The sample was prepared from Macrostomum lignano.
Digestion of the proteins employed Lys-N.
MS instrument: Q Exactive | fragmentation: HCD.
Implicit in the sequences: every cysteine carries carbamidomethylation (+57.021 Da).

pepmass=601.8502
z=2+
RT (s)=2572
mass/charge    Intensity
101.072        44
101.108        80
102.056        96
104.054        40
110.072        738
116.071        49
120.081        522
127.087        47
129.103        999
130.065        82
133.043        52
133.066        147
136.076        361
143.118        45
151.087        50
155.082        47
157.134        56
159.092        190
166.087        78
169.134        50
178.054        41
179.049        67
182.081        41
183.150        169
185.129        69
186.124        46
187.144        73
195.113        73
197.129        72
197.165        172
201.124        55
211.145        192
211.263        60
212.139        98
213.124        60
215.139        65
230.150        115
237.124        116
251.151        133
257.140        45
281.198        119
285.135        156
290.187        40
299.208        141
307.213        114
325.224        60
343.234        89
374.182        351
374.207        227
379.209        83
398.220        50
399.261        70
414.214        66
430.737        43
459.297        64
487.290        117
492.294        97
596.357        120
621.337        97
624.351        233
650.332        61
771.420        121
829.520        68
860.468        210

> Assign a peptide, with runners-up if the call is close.
KTIPLYLHFA, 0.99

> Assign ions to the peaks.
101.108: a1+, 110.072: imm(H), 120.081: imm(F), 136.076: imm(Y), 212.139: b2-H2O+, 213.124: b2-NH3+, 230.150: b2+, 237.124: y2+, 325.224: b3-H2O+, 343.234: b3+, 374.182: y3+, 374.207: int(PLY), 398.220: int(LHF), 414.214: int(YLH), 430.737: y7++, 487.290: int(IPLY), 624.351: int(PLYLH), 650.332: y5+, 771.420: int(PLYLHF), 829.520: b7+, 860.468: y7+